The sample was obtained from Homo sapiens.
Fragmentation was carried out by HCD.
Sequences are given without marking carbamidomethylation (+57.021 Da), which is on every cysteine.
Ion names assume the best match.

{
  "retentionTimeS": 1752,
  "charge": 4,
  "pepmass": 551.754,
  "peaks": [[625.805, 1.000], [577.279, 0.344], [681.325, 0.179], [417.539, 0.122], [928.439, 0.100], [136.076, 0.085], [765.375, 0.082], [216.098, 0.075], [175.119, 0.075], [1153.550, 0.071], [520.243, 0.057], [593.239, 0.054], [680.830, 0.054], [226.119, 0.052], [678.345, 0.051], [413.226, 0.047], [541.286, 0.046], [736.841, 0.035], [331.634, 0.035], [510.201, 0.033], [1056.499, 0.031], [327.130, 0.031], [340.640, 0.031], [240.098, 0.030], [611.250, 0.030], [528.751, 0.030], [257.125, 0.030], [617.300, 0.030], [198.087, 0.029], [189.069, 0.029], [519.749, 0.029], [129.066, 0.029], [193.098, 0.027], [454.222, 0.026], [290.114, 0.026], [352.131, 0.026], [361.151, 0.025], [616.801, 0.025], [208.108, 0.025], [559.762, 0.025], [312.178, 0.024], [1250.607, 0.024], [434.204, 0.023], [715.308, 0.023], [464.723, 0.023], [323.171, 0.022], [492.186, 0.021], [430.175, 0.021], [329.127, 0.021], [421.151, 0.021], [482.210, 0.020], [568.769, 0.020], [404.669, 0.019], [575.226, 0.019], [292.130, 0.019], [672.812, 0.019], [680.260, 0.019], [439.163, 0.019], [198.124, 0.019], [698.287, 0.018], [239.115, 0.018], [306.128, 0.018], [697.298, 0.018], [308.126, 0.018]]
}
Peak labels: y1 +R (175.119), y2 +H (312.178), y3 +T (413.226), y4 +Q (541.286), y5 +H (678.345), y6 +S (765.375), y7 +Y (928.439), y7²⁺ (464.723), y8 +Q (1056.499), y8²⁺ (528.751), y9 +P (1153.550), y9²⁺ (577.279), y10 +P (1250.607), y10²⁺ (625.805), y10³⁺ (417.539), b2 +MG (189.069), b3 +Y (352.131), b4 +S (439.163), b5 +A (510.201), b6 +T (611.250), b7 +S (698.287), y8-H2O²⁺ (519.749), y8-NH3²⁺ (520.243), y9-NH3²⁺ (568.769), y10-H2O²⁺ (616.801), y11-H2O²⁺ (680.830), y11-NH3²⁺ (681.325), b4-H2O (421.151), b5-H2O (492.186), b6-H2O (593.239), a5 (482.210), int(SQ-H2O) (198.087), int(QP-CO) (198.124), int(SQ) (216.098), int(QP) (226.119), int(TH) (239.115), int(QQ) (257.125), int(GYS-H2O) (290.114), int(QY) (292.130), int(GYS) (308.126), int(QPP) (323.171), imm. Y (136.076), y10-H2O²⁺ 13C (617.300)
Top candidate: MGYSATSQQPPQYSHQTHR - 0.99
Mods: none; Theoretical neutral mass: 2202.9865 Da; Matched intensity: 86%; Backbone bonds with an ion: 16 of 18; Neutral mass: 2202.987 Da; Residues whose order the peaks leave open: M1-G2